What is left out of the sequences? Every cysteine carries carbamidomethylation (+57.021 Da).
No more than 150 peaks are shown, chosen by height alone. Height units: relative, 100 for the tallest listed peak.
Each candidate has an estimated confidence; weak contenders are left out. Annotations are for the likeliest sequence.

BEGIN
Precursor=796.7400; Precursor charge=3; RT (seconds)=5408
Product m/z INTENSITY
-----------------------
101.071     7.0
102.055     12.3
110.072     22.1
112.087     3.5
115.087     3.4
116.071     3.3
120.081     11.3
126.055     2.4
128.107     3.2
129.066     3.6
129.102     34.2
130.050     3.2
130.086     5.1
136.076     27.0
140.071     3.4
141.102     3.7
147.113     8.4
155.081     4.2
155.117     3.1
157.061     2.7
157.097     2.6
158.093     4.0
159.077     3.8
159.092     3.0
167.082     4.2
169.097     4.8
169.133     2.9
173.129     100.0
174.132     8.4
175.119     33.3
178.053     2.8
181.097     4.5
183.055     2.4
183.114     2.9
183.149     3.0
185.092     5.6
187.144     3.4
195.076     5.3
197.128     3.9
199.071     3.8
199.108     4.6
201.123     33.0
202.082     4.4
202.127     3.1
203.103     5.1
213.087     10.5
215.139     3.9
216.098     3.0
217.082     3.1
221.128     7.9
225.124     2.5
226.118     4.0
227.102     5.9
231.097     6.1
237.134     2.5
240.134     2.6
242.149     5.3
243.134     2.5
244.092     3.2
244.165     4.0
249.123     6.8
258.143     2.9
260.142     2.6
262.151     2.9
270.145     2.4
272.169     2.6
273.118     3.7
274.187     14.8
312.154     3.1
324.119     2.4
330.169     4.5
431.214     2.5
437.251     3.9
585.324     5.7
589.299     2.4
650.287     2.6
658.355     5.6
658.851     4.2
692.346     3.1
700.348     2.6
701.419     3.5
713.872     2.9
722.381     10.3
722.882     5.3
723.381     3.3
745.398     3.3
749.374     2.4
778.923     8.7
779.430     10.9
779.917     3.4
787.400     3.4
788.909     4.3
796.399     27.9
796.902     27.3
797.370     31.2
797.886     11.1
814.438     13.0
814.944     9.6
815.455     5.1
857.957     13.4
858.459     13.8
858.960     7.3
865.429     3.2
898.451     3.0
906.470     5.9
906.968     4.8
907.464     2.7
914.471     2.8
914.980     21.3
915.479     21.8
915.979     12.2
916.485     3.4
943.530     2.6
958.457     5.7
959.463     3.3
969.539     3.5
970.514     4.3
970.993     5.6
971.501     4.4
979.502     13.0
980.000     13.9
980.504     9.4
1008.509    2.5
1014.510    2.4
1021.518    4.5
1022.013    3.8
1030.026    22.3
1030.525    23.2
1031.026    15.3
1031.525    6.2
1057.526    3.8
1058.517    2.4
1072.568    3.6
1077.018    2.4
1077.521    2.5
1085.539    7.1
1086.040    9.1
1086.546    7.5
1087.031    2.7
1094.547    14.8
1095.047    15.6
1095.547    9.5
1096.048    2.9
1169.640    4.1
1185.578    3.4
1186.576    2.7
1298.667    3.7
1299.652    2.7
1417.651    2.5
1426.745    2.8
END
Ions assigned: {"101.071": "Imm-Q", "102.055": "Imm-E", "112.087": "Imm-R-NH3", "159.077": "internal SA", "173.129": "a2", "174.132": "a2 13C", "183.114": "b2-H2O", "201.123": "b2", "202.082": "internal NS", "202.127": "b2 13C", "203.103": "internal ET-CO", "213.087": "internal ET-H2O", "215.139": "internal LE-CO", "216.098": "internal EN-CO", "225.124": "internal LE-H2O", "231.097": "internal ET", "242.149": "internal LQ", "243.134": "internal LE", "244.092": "internal EN", "273.118": "internal NSA", "312.154": "b3-H2O", "330.169": "b3", "431.214": "b4", "589.299": "y5", "658.355": "y11 2+", "658.851": "y11 2+ 13C", "713.872": "y12-NH3 2+", "722.381": "y12 2+", "722.882": "y12 2+ 13C", "723.381": "y12 2+ 13C2", "745.398": "y6", "778.923": "y13 2+", "779.430": "y13 2+ 13C", "814.438": "y14 2+", "814.944": "y14 2+ 13C", "857.957": "y15 2+", "858.459": "y15 2+ 13C", "858.960": "y15 2+ 13C2", "906.470": "y16-NH3 2+", "906.968": "y16-NH3 2+ 13C", "907.464": "y16-NH3 2+ 13C2", "914.980": "y16 2+", "915.479": "y16 2+ 13C", "915.979": "y16 2+ 13C2", "916.485": "y16 2+ 13C3", "958.457": "y8-NH3", "959.463": "y8-NH3 13C", "970.993": "y17-NH3 2+", "971.501": "y17-NH3 2+ 13C", "979.502": "y17 2+", "980.000": "y17 2+ 13C", "980.504": "y17 2+ 13C2", "1021.518": "y18-NH3 2+", "1022.013": "y18-NH3 2+ 13C", "1030.026": "y18 2+", "1030.525": "y18 2+ 13C", "1031.026": "y18 2+ 13C2", "1031.525": "y18 2+ 13C3", "1057.526": "y9-NH3", "1085.539": "y19-H2O 2+", "1086.040": "y19-H2O 2+ 13C", "1086.546": "y19-H2O 2+ 13C2", "1094.547": "y19 2+", "1095.047": "y19 2+ 13C", "1095.547": "y19 2+ 13C2", "1096.048": "y19 2+ 13C3", "1185.578": "y10-NH3", "1186.576": "y10-NH3 13C", "1298.667": "y11-NH3"}
Possible peptides:
* SLETENSALQLQVTEREEVRG - secure, 99%
PTMs: none
Formula: C98H166N30O39
Monoisotopic mass: 2387.1928 Da
Intensity explained: 56%
Protein: Lamin-B1 (LMNB1, P20700)
Protein positions: 52-72
Species: Homo sapiens
Precursor neutral mass: 2387.198 Da

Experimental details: Sample from Homo sapiens. Recorded for this sample: material: peripheral blood mononuclear cells; treatment: inflammatory stimulation; extract: nuclear proteins; method: Q Exactive LC-MS/MS. Frag. method: HCD.